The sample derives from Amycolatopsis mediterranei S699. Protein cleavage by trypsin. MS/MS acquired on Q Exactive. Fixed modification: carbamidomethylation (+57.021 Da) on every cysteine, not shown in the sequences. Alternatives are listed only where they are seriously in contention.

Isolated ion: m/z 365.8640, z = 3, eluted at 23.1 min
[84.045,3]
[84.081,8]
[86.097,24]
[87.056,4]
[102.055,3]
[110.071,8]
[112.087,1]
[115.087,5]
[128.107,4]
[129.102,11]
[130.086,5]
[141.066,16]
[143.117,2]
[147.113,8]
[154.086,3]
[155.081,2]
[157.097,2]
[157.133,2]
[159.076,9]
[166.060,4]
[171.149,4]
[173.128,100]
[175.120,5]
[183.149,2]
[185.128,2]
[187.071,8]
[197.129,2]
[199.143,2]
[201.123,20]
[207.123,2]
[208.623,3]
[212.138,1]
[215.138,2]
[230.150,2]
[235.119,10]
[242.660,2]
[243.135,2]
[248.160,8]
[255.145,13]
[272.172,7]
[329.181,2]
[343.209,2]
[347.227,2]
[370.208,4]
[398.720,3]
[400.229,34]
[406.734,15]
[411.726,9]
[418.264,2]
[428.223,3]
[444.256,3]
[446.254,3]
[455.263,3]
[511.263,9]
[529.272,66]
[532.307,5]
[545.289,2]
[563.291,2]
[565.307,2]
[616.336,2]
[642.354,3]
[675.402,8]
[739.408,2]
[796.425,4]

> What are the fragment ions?
y1 +K (147.113), y2 +T (248.160), y3 +V (347.227), y4 +A (418.264), y7 +GVT (675.402), y8^2 +H (406.734), y9^2 +P (455.263), b2 +AD (187.071), y1-H2O (129.102), y1-NH3 (130.086), y2-H2O (230.150), y4-NH3^2 (201.123), y9-H2O^2 (446.254), a2 (159.076), Imm-K-NH3 (84.081), Imm-H (110.071)

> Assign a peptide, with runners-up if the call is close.
- ADPHGVTAVTK (almost certain, 99%)
Probable co-eluting peptide: VTTGPITGSHK/3 at m/z 366.54, with y4 (428.223), y5 (529.272), y6 (642.354), y7 (739.408), y8 (796.425)